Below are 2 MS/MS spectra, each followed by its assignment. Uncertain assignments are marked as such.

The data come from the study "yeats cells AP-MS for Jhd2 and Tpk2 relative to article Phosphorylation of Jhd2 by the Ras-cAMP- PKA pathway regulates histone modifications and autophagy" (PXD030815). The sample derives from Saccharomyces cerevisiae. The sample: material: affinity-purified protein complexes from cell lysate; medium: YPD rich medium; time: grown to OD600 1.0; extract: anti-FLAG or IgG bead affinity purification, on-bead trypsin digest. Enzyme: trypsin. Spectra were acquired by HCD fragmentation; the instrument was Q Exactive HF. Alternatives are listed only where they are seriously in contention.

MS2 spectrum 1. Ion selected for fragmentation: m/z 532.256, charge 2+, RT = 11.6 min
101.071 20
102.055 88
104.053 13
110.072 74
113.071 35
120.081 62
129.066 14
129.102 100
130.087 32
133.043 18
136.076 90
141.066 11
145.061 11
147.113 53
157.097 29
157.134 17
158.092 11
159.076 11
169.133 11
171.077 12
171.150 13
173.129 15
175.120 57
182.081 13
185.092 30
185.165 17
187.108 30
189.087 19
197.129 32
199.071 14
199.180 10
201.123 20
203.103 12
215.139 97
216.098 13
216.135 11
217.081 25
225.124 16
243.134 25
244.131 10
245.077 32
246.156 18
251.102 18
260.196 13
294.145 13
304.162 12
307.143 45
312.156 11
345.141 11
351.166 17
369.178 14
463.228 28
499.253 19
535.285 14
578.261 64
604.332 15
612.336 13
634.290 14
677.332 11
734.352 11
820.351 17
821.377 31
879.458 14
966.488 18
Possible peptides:
1. ELSGVN[+0.9840]GVC[+57.0215]K (0.99)
Annotated peaks:
101.071 20 ?
102.055 88 a1
104.053 13 ?
110.072 74 ?
113.071 35 ?
120.081 62 ?
129.066 14 ?
129.102 100 y1-H2O
130.087 32 y1-NH3
133.043 18 C(cam) immonium
136.076 90 ?
141.066 11 ?
145.061 11 ?
147.113 53 y1
157.097 29 ?
157.134 17 ?
158.092 11 ?
159.076 11 ?
169.133 11 ?
171.077 12 ?
171.150 13 ?
173.129 15 ?
175.120 57 ?
182.081 13 ?
185.092 30 ?
185.165 17 ?
187.108 30 ?
189.087 19 ?
197.129 32 ?
199.071 14 ?
199.180 10 ?
201.123 20 ?
203.103 12 ?
215.139 97 a2
216.098 13 ?
216.135 11 ?
217.081 25 ?
225.124 16 b2-H2O
243.134 25 b2
244.131 10 int. SGV
245.077 32 ?
246.156 18 ?
251.102 18 ?
260.196 13 ?
294.145 13 ?
304.162 12 ?
307.143 45 y2
312.156 11 b3-H2O
345.141 11 ?
351.166 17 ?
369.178 14 b4-H2O
463.228 28 y4
499.253 19 ?
535.285 14 ?
578.261 64 y5
604.332 15 ?
612.336 13 ?
634.290 14 ?
677.332 11 y6
734.352 11 y7
820.351 17 ?
821.377 31 y8
879.458 14 ?
966.488 18 ?

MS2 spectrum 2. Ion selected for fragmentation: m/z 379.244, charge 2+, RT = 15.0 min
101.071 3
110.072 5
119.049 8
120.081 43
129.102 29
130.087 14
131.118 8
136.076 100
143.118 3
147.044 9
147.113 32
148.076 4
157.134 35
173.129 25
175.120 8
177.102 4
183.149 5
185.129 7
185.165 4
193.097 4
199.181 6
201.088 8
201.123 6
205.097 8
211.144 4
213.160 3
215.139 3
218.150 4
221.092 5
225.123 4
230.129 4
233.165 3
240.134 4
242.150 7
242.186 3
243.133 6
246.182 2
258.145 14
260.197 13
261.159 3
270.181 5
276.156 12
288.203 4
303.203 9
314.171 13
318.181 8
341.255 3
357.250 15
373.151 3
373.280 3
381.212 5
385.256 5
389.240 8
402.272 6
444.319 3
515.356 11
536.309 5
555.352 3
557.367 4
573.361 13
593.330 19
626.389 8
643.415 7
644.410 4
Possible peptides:
1. AIEAIIK (0.75)
2. other (0.25)
Annotated peaks:
101.071 3 ?
110.072 5 ?
119.049 8 ?
120.081 43 ?
129.102 29 y1-H2O
130.087 14 y1-NH3
131.118 8 ?
136.076 100 ?
143.118 3 ?
147.044 9 ?
147.113 32 y1
148.076 4 ?
157.134 35 a2
173.129 25 ?
175.120 8 ?
177.102 4 ?
183.149 5 ?
185.129 7 b2
185.165 4 ?
193.097 4 ?
199.181 6 ?
201.088 8 ?
201.123 6 ?
205.097 8 ?
211.144 4 ?
213.160 3 ?
215.139 3 ?
218.150 4 ?
221.092 5 ?
225.123 4 ?
230.129 4 ?
233.165 3 ?
240.134 4 ?
242.150 7 ?
242.186 3 y2-H2O
243.133 6 ?
246.182 2 ?
258.145 14 ?
260.197 13 y2
261.159 3 ?
270.181 5 ?
276.156 12 ?
288.203 4 ?
303.203 9 ?
314.171 13 b3
318.181 8 ?
341.255 3 ?
357.250 15 ?
373.151 3 ?
373.280 3 y3
381.212 5 ?
385.256 5 ?
389.240 8 ?
402.272 6 ?
444.319 3 y4
515.356 11 ?
536.309 5 ?
555.352 3 y5-H2O
557.367 4 ?
573.361 13 y5
593.330 19 ?
626.389 8 ?
643.415 7 ?
644.410 4 ?